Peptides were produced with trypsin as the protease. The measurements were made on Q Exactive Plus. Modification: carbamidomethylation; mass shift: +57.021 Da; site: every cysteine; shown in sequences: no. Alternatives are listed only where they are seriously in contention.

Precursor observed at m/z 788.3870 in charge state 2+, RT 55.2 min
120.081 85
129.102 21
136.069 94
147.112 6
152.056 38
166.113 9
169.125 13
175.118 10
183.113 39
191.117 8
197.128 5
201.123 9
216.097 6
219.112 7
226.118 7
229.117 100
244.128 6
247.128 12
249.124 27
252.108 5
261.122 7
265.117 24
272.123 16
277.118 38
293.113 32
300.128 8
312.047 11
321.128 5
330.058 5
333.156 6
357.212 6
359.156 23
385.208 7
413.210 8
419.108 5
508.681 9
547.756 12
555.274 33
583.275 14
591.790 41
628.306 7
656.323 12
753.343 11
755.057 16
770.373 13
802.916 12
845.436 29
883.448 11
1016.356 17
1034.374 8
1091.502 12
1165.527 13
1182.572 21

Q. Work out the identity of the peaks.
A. y2 = 247.128, b2 = 244.128, b3 = 359.156, b5 = 555.274, b6 = 656.323, b7 = 770.373, b8 = 883.448, b11 = 1182.572, b11^2 = 591.790, y2-H2O = 229.117, b2-H2O = 226.118, b7-NH3 = 753.343, b10-NH3^2 = 547.756, b11-NH3^2 = 583.275, int(VT-H2O) = 183.113, int(AF-CO) = 191.117, int(PV) = 197.128, int(VT) = 201.123, int(TN) = 216.097, int(AF) = 219.112, int(FE-CO) = 249.124, int(FE) = 277.118, int(NNA) = 300.128, int(NAF) = 333.156, int(LNNA) = 413.210, immonium F = 120.081

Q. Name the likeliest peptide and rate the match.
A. KDDPVTNLNNAFEV
Probability correct: 0.99

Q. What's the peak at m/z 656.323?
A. Ion b6 is the peak at m/z 656.323: the first 6 residues (KDDPVT), charge 1+.